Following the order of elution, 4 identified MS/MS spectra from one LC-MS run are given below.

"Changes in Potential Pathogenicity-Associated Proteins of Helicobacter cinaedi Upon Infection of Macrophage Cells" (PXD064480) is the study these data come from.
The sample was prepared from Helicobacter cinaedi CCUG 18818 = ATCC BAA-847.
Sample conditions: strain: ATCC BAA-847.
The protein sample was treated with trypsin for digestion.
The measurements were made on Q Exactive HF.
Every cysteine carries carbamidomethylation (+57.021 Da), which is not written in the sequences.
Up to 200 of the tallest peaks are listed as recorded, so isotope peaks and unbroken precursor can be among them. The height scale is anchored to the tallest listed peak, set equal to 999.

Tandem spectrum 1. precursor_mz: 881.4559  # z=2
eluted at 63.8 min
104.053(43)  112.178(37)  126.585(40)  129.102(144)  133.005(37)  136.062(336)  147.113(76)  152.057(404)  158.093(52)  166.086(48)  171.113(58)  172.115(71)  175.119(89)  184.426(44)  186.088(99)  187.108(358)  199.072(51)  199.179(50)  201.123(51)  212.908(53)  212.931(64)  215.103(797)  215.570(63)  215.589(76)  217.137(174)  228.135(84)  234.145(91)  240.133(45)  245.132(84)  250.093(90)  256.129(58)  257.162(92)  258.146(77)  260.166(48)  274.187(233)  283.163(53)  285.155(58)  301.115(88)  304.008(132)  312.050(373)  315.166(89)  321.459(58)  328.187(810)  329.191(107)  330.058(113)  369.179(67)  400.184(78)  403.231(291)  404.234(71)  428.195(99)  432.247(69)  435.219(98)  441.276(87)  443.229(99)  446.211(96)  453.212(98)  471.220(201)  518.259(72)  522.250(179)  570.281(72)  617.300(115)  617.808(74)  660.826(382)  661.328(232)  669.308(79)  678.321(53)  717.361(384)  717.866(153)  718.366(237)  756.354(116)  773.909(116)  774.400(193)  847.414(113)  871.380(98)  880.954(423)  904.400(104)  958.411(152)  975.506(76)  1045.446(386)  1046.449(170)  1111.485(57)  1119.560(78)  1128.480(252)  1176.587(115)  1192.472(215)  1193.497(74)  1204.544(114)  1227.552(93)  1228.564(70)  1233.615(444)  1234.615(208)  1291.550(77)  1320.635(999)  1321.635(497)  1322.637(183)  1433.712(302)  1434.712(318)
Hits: {"DVIISGGGSKESIDEVR picked at isotope +1": "firm, 99%"}
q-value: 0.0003
Fragment assignments: 1320.64 = y13, 328.19 = b3, 215.10 = b2, 1321.64 = y13 M+1, 1233.62 = y12, 880.95 = parent 2+, 717.36 = y14 2+, 660.83 = y13 2+, 187.11 = a2, 1434.71 = y14 M+1, 1433.71 = y14, 403.23 = y3, 718.37 = y14 2+ M+2, 274.19 = y2, 661.33 = y13 2+ M+1, 1234.62 = y12 M+1, 1322.64 = y13 M+2, 717.87 = y14 2+ M+1, 773.91 = y15 2+, 617.30 = y12 2+, 1176.59 = y11, 847.41 = y7, 329.19 = b3 M+1, 257.16 = y2-NH3, 175.12 = y1, 315.17 = int ISGG, 441.28 = b4, 1119.56 = y10, 258.15 = int KE, 975.51 = y8, 518.26 = y4, 404.23 = y3 M+1, 158.09 = y1-NH3, 201.12 = int IS, 240.13 = int KE-H2O

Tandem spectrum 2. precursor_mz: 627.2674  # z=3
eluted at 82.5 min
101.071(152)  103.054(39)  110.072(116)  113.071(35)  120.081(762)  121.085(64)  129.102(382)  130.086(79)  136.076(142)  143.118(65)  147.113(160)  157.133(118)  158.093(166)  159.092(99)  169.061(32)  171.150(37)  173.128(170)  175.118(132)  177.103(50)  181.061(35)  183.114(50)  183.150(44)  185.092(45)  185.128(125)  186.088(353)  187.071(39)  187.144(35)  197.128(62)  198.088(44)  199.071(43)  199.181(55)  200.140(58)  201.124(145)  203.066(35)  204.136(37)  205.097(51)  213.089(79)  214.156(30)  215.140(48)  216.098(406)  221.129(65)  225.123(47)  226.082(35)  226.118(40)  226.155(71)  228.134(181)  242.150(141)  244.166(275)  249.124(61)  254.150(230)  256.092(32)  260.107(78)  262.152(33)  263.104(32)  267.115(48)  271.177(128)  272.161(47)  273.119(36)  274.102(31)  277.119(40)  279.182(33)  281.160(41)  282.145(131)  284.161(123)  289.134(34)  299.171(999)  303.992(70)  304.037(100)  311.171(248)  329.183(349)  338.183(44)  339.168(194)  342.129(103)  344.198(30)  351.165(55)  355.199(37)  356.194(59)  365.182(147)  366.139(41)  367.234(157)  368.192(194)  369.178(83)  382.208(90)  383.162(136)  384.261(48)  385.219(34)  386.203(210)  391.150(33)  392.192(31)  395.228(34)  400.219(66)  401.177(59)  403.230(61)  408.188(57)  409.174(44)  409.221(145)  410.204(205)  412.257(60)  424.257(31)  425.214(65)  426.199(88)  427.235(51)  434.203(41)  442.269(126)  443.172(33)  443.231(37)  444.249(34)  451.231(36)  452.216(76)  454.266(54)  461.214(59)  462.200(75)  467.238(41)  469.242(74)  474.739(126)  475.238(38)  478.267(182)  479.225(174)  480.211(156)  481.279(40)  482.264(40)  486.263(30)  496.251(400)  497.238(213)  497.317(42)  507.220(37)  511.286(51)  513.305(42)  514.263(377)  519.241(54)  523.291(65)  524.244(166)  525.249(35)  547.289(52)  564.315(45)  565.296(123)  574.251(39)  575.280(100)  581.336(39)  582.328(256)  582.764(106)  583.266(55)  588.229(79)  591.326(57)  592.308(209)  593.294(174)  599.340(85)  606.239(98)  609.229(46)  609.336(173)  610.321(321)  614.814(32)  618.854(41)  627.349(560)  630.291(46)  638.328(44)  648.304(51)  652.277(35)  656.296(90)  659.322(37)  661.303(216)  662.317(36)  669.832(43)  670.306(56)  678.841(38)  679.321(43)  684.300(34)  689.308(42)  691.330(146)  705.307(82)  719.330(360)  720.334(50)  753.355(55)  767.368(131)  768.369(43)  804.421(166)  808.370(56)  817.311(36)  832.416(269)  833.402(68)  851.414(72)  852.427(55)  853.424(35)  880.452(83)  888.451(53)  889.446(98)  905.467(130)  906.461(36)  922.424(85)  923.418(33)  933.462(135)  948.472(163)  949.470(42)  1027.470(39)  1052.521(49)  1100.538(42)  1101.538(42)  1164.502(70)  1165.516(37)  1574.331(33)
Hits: {"FGDTM[Oxidation]FGGQNFHDFSR picked at isotope +1": "good, 90%"}
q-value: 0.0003
Fragment assignments: 120.08 = immonium F, 661.30 = y5, 158.09 = y1-NH3, 524.24 = y4, 101.07 = immonium Q, 409.22 = y3, 175.12 = y1, 110.07 = immonium H, 582.76 = y10 2+, 656.30 = y11 2+, 121.09 = immonium F M+1, 808.37 = y6, 583.27 = y10 2+ M+1, 205.10 = b2, 177.10 = a2, 574.25 = y10-NH3 2+, 507.22 = y4-NH3, 525.25 = y4 M+1, 262.15 = y2, 392.19 = y3-NH3

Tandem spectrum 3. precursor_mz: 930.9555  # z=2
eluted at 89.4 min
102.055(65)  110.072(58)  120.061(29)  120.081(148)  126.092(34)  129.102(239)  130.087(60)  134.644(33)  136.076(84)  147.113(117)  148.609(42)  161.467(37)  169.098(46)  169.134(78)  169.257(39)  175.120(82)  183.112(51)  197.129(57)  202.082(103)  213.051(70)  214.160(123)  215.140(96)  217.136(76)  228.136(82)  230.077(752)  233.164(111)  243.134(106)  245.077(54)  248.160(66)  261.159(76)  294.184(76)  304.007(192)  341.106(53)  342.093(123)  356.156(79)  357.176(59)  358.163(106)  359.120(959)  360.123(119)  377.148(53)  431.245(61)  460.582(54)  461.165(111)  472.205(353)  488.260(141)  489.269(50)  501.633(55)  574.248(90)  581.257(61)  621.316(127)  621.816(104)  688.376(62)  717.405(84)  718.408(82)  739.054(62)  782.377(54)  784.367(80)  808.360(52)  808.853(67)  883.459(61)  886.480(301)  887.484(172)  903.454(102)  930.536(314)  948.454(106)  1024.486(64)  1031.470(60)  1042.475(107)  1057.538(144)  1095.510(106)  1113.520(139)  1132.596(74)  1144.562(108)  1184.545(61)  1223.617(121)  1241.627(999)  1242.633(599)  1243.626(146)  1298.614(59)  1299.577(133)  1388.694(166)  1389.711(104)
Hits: {"NDELFPSGNPTSLGHFK picked at isotope +1": "firm, 99%"}
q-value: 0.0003
Fragment assignments: 1241.63 = y12, 359.12 = b3, 230.08 = b2, 1242.63 = y12 M+1, 472.21 = b4, 886.48 = y8, 129.10 = y1-H2O, 887.48 = y8 M+1, 1388.69 = y13, 120.08 = immonium F, 1243.63 = y12 M+2, 1057.54 = y10, 488.26 = y4, 621.32 = y12 2+, 342.09 = b3-NH3, 1223.62 = y12-H2O, 360.12 = b3 M+1, 147.11 = y1, 233.16 = int LF-CO, 1144.56 = y11, 358.16 = int DEL, 243.13 = int EL, 621.82 = y12 2+ M+1, 202.08 = a2, 215.14 = int EL-CO, 356.16 = int PSGN, 261.16 = int LF, 294.18 = y2, 213.05 = b2-NH3, 102.06 = immonium E, 688.38 = y6, 431.25 = y3, 130.09 = y1-NH3, 110.07 = immonium H, 245.08 = int DE, 341.11 = b3-H2O

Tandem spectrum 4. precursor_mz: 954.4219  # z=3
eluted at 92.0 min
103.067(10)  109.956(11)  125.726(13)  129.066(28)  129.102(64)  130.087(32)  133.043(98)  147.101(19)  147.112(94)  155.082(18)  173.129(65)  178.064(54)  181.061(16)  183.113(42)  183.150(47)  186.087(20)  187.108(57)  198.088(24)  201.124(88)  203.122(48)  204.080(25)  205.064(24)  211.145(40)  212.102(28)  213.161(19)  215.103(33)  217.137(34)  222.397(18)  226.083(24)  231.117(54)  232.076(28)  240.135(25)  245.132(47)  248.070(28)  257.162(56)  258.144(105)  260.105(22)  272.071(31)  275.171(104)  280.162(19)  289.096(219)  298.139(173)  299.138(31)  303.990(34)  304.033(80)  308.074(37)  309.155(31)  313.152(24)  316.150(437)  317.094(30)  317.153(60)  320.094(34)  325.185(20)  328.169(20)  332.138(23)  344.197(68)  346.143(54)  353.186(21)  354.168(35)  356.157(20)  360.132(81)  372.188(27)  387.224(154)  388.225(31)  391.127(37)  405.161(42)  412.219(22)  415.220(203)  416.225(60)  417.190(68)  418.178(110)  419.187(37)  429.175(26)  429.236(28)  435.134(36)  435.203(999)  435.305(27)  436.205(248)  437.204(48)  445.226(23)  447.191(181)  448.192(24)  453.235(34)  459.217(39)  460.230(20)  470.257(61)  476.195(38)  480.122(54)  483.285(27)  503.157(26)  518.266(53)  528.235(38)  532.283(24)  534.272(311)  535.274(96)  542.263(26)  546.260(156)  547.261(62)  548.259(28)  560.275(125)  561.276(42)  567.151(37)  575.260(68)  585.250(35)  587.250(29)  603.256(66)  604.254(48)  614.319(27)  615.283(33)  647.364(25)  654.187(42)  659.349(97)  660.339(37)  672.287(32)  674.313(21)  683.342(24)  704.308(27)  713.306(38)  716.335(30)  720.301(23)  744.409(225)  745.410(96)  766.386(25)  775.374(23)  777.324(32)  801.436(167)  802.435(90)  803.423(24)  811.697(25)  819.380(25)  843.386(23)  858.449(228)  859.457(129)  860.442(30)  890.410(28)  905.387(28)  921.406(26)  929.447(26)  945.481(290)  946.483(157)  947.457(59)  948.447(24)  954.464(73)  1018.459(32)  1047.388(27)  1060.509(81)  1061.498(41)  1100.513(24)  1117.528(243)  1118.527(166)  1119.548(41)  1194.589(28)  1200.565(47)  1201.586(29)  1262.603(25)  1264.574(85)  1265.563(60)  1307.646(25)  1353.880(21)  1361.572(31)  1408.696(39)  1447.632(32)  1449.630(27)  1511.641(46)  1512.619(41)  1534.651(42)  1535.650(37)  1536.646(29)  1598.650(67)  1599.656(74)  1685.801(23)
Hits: {"VTDVMICAGASGVSSCM[Oxidation]GDSGGPLVCQK picked at isotope +2": "firm, 99%"}
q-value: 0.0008
Fragment assignments: 435.20 = y3, 316.15 = b3, 534.27 = y4, 945.48 = y9, 436.21 = y3 M+1, 1117.53 = y11, 858.45 = y8, 744.41 = y6, 289.10 = int CQ, 415.22 = b4, 447.19 = int TDVM, 298.14 = b3-H2O, 801.44 = y7, 1118.53 = y11 M+1, 946.48 = y9 M+1, 546.26 = b5, 387.22 = a4, 859.46 = y8 M+1, 418.18 = y3-NH3, 258.14 = y2-NH3, 275.17 = y2, 133.04 = immonium C(cam), 659.35 = b6, 535.27 = y4 M+1, 745.41 = y6 M+1, 147.11 = y1, 802.44 = y7 M+1, 201.12 = b2, 1264.57 = y12, 360.13 = int CAGA, 1060.51 = y10, 1599.66 = y15 M+1, 417.19 = y3-H2O, 344.20 = int VMI, 1598.65 = y15, 173.13 = a2, 129.10 = y1-H2O, 547.26 = b5 M+1, 416.23 = b4 M+1, 317.15 = b3 M+1, 187.11 = int VS, 257.16 = y2-H2O, 480.12 = int CM[Oxidation]GD, 231.12 = int VM, 346.14 = int DVM, 518.27 = a5, 203.12 = int VM-CO, 245.13 = int MI, 1200.57 = y12-CH4SO, 183.15 = int PL-CO, 1511.64 = y14, 183.11 = b2-H2O, 405.16 = int MIC, 211.15 = int PL, 308.07 = int CM[Oxidation], 217.14 = int MI-CO, 320.09 = int M[Oxidation]GD, 215.10 = int DV, 1447.63 = y14-CH4SO, 130.09 = y1-NH3, 1018.46 = b10, 388.23 = a4 M+1, 548.26 = b5 M+2, 232.08 = int CA, 129.07 = int AG, 890.41 = b8, 212.10 = int GGP, 248.07 = int SC, 921.41 = y18 2+, 819.38 = b7, 204.08 = int CA-CO, 647.36 = y5, 448.19 = int TDVM M+1, 1100.51 = y11-NH3, 205.06 = int M[Oxidation]G, 260.11 = int VC, 325.19 = int GGPL, 213.16 = int LV, 155.08 = int GP